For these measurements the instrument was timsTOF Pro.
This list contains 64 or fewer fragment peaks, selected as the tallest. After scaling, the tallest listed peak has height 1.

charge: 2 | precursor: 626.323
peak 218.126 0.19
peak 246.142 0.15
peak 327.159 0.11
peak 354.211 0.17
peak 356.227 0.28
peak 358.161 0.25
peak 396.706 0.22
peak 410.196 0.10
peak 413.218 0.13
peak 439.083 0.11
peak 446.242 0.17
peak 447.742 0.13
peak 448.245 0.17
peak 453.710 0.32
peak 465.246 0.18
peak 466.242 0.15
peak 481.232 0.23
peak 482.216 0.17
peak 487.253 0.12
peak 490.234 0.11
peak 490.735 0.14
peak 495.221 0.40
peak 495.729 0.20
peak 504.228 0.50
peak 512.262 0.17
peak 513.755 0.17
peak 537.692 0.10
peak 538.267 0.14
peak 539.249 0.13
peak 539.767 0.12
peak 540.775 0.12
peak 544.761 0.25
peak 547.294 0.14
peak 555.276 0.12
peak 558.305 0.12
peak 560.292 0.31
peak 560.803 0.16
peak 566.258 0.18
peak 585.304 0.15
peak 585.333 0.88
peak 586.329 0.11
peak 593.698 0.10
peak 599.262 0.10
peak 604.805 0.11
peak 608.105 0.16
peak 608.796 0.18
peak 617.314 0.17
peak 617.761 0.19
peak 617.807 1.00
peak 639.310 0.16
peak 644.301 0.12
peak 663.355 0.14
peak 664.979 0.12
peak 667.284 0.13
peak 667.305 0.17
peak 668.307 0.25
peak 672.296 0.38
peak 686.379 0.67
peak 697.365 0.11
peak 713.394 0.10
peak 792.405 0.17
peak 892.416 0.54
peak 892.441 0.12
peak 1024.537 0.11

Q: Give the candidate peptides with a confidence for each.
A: DIEAHTPGAKVN
Est. probability: 0.98

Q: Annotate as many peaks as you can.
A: 354.211 internal-PGAK, 356.227 internal-GAKV, 358.161 b3, 447.742 y9++, 512.262 y10++, 560.292 b11++, 566.258 b5, 585.333 y6, 617.314 p-H2O++, 617.807 p-NH3++, 639.310 a6, 667.305 b6, 686.379 y7, 892.416 b9

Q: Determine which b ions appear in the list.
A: b3, b5, b6, b9 and b11.

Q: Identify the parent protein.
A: Peroxiredoxin (LOC101498199, A0A1S2YLK9, Cicer arietinum), residues 84 to 95 (other genes whose proteins hold it: 2).

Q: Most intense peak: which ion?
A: The peak at m/z 617.807 comes from p-NH3++, that is, the whole peptide after loss of ammonia.

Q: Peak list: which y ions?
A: y6, y7, y9 and y10.